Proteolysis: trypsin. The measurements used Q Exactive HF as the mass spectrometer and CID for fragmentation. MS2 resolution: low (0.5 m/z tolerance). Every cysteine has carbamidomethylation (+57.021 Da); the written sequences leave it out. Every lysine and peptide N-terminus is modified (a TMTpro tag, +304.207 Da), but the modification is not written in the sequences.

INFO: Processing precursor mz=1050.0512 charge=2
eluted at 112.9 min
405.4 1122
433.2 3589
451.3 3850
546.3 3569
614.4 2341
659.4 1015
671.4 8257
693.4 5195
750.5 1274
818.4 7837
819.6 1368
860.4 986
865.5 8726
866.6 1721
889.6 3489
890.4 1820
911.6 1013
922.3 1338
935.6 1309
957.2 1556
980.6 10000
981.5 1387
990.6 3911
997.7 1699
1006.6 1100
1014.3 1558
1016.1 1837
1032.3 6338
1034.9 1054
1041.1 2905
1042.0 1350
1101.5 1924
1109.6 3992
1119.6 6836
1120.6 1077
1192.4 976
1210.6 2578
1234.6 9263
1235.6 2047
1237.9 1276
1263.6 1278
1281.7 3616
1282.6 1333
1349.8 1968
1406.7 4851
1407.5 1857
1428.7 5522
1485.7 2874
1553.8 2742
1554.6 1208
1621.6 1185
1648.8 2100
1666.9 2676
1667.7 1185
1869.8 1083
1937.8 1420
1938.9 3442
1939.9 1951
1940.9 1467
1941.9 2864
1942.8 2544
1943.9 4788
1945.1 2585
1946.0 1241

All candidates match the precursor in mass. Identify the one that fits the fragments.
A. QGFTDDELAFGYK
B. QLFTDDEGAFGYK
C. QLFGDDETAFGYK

C fits best. Matching the b and y ions to the spectrum gives 12 for A, 16 for B and 24 for C.

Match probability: 0.99
Annotated peaks:
- a1, 405.4
- b1, 433.2
- y1, 451.3
- b2, 546.3
- y2, 614.4
- y3, 671.4
- b3, 693.4
- b4, 750.5
- y4, 818.4
- b5, 865.5
- b5 iso1, 866.6
- y5, 889.6
- y5 iso1, 890.4
- b6, 980.6
- b6 iso1, 981.5
- y6, 990.6
- precursor-H2O^2+, 1041.1
- y7-H2O, 1101.5
- b7, 1109.6
- y7, 1119.6
- y7 iso1, 1120.6
- b8, 1210.6
- y8, 1234.6
- y8 iso1, 1235.6
- b9-H2O, 1263.6
- b9, 1281.7
- b9 iso1, 1282.6
- y10, 1406.7
- y10 iso1, 1407.5
- b10, 1428.7
- b11, 1485.7
- y11, 1553.8
- y11 iso1, 1554.6
- b12, 1648.8
- y12, 1666.9
- y12 iso1, 1667.7